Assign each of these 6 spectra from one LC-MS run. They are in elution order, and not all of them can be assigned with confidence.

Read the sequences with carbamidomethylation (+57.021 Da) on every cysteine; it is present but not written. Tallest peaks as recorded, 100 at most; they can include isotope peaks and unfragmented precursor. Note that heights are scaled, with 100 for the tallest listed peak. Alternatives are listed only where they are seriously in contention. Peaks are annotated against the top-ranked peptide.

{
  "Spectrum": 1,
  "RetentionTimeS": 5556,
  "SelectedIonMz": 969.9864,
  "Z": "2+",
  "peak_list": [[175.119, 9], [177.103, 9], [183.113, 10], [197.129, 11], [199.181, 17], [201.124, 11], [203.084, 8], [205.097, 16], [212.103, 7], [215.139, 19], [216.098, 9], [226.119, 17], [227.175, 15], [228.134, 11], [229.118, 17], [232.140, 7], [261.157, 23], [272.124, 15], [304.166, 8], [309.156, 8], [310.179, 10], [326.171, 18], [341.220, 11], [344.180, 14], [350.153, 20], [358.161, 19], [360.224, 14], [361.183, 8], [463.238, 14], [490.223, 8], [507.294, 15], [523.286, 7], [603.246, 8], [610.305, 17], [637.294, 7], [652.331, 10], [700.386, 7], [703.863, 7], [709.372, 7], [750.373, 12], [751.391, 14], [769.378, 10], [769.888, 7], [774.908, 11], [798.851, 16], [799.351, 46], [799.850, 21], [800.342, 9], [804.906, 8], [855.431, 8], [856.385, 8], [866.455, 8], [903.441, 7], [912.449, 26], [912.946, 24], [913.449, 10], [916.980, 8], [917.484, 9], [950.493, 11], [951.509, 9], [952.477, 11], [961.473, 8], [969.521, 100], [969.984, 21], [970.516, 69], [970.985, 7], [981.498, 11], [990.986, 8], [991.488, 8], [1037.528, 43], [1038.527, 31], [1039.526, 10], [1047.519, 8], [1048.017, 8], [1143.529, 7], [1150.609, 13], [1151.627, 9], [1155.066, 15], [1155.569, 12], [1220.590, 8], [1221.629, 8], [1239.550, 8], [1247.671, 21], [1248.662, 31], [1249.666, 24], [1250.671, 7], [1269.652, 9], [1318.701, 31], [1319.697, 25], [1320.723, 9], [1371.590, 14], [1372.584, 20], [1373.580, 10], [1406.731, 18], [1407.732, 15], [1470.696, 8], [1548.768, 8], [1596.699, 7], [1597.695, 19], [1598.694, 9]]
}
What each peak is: {"1239.55": "y10", "215.14": "b2", "344.18": "b3", "700.39": "b6", "1269.65": "b10", "1406.73": "b11", "703.86": "b11(2+)", "769.38": "b12(2+)", "804.91": "b13(2+)", "855.43": "b14(2+)", "912.45": "b15(2+)", "212.10": "y2-18", "197.13": "b2-18", "326.17": "b3-18", "903.44": "b15-18(2+)", "961.47": "parent-17(2+)", "969.98": "parent(2+)", "912.95": "b15(2+) 13C", "913.45": "b15(2+) 13C2", "1407.73": "b11 13C"}
Best candidate: LTELKDWVFHHMATNP
Match probability: 0.90
Other possibilities: none in contention
Likely also present: IINPQGGDNYDLFEEGR, charge 2, m/z 968.95; its peaks: y1 175.12, b2 227.18, y2 232.14, b3 341.22, y3 361.18, y4 490.22, y5 637.29, y6 750.37, y14 1596.70

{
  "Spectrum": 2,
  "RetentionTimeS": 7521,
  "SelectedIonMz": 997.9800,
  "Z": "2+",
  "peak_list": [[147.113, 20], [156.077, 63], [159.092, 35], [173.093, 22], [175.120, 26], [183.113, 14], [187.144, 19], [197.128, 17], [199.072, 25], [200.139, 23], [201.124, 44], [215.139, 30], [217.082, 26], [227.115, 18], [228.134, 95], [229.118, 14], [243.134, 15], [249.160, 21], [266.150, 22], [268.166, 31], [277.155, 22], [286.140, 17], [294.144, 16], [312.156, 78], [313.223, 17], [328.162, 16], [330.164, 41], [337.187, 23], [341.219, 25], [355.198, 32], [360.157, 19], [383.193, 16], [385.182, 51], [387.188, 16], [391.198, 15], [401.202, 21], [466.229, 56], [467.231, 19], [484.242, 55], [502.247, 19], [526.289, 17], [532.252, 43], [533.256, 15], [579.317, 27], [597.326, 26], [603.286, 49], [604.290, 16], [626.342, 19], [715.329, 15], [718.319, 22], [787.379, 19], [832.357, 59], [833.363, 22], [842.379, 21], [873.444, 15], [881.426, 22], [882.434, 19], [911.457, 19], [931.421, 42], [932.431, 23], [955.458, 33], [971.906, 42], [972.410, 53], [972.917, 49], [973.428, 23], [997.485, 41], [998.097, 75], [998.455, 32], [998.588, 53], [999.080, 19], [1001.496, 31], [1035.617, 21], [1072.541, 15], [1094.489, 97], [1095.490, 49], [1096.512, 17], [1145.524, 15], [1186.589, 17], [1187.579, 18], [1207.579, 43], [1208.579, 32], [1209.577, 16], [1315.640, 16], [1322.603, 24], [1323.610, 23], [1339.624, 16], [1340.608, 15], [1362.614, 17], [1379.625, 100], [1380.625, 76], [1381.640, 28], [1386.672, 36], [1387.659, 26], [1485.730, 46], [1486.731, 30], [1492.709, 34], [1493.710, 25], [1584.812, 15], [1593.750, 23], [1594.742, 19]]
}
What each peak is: none made
Best candidate: unassigned

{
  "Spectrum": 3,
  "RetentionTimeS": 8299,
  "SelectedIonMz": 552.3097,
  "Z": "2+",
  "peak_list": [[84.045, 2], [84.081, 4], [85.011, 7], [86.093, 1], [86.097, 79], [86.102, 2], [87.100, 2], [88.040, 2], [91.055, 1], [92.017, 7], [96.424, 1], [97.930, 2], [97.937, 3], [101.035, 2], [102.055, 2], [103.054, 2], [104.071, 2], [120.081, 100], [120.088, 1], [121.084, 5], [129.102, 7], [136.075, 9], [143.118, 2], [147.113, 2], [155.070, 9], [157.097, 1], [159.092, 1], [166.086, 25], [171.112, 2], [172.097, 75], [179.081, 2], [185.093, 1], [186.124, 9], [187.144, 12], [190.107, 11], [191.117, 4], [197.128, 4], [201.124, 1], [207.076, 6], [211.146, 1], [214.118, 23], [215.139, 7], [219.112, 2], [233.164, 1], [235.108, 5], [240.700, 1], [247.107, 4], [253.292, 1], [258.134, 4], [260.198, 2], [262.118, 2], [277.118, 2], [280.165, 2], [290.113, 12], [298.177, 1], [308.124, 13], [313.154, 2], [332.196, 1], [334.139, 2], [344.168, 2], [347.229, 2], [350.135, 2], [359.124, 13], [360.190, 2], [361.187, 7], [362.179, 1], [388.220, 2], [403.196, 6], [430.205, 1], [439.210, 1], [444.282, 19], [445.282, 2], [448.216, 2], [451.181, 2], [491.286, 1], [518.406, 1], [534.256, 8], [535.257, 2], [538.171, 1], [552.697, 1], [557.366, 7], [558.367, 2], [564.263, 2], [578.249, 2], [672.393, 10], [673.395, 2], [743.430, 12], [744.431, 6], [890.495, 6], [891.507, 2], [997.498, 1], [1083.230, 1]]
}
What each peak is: none made
Best candidate: unidentified

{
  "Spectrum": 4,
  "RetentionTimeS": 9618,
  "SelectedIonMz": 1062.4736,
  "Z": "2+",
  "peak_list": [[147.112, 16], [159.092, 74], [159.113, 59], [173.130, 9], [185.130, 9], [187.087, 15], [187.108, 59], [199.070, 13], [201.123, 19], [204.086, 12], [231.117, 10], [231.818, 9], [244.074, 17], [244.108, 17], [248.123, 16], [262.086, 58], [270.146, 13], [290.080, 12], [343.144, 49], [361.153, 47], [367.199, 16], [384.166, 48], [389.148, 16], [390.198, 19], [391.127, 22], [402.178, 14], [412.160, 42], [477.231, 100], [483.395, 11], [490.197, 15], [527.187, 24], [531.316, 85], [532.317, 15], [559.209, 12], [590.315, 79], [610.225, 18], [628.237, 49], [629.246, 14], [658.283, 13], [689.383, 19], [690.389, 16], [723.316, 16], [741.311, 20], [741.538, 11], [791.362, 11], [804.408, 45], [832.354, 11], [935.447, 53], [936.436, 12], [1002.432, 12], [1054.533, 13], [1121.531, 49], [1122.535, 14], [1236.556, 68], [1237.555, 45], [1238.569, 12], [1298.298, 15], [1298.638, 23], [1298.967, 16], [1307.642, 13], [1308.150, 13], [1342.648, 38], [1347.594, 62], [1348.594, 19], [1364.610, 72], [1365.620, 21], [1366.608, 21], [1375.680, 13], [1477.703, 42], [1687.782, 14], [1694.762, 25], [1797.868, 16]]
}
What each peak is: none made
Best candidate: none found

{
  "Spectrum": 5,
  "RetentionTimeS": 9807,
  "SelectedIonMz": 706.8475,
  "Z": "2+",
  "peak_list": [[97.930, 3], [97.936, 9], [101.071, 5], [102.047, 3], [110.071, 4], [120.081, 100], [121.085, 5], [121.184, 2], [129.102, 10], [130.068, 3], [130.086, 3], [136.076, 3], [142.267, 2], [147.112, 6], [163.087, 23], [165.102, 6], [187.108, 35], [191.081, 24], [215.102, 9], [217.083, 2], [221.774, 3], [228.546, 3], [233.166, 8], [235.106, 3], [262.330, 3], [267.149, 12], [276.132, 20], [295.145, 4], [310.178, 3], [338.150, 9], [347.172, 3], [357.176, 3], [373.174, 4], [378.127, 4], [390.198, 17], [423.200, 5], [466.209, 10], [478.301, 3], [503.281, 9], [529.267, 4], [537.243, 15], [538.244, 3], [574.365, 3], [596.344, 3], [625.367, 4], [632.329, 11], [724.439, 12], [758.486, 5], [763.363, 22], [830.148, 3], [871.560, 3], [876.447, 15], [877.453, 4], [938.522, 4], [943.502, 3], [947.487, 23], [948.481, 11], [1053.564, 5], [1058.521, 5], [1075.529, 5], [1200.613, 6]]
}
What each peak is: {"147.11": "y1", "390.20": "y3", "503.28": "y4", "632.33": "y5", "763.36": "y6", "876.45": "y7", "129.10": "y1-18", "130.09": "y1-17", "373.17": "y3-17", "233.17": "a2", "357.18": "int(EIN)", "120.08": "imm F", "121.09": "imm F 13C", "877.45": "y7 13C"}
Best candidate: FLM[Oxidation]EIMEINEK
Match probability: 0.85
Other possibilities: other [0.15]

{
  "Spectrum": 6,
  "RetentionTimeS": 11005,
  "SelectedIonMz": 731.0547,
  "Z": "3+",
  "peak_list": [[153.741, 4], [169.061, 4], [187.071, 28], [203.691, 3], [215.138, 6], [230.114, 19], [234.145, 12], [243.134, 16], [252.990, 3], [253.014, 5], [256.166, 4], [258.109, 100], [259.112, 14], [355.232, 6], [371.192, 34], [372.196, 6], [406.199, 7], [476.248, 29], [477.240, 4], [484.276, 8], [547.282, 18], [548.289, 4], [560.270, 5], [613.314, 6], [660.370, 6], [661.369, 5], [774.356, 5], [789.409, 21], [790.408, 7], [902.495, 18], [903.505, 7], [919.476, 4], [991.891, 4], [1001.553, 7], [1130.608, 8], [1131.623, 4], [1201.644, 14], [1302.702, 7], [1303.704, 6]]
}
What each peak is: none made
Best candidate: no peptide assigned

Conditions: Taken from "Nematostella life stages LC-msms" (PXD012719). Sample: Nematostella vectensis. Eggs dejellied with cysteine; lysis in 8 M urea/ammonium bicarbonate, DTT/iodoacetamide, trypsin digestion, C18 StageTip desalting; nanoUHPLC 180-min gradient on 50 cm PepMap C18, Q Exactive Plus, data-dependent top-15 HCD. Enzymatic digestion was performed using trypsin. Fragmentation was carried out by HCD.